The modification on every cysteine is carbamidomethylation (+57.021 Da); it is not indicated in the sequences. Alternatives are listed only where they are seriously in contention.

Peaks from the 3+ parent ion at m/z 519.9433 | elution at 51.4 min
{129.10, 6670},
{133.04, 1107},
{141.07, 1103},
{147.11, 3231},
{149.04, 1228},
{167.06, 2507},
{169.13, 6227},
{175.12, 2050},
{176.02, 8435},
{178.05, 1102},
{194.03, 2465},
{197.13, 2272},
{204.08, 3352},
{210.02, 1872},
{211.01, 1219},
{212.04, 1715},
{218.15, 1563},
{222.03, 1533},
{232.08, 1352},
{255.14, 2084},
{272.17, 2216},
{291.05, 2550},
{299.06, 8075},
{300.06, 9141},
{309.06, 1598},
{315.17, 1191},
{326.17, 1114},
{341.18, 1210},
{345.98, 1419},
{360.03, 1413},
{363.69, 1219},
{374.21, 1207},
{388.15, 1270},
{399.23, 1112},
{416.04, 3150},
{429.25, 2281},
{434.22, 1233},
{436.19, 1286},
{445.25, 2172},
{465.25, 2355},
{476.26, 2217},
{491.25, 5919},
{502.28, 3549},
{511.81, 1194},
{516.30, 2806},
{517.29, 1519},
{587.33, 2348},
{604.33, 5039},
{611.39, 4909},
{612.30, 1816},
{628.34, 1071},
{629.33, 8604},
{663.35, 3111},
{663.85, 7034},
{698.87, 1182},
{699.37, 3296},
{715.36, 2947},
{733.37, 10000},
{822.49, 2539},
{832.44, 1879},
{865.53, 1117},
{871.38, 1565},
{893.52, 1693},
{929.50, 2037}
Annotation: {"147.11": "y1 +K", "434.22": "y4 +GTE", "491.25": "y5 +G", "604.33": "y6 +I", "733.37": "y7 +E", "832.44": "y8 +V", "929.50": "y9 +P", "465.25": "y9 2+", "629.33": "b6", "315.17": "b6 2+", "363.69": "b7 2+ +P", "129.10": "y1-H2O", "715.36": "y7-H2O", "612.30": "b6-NH3", "326.17": "internal PVE", "388.15": "internal SDGQ"}
Proposed peptide: LKSDGQPVEIGGTEK
Match confidence: 99%
Modified residues: none
Calculated mass: 1556.8046 Da
Bonds covered: 7 of 14
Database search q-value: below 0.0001
Taxon: Pseudomonas aeruginosa
Measured neutral mass: 1556.808 Da

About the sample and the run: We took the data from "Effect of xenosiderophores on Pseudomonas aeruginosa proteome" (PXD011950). The biological source of the sample is Pseudomonas aeruginosa PAO1. Recorded for this sample: strain: PAO1; material: cell lysate; medium: iron-starvation medium. Peptides were generated by digestion with trypsin. The experiment used Q Exactive as its mass spectrometer.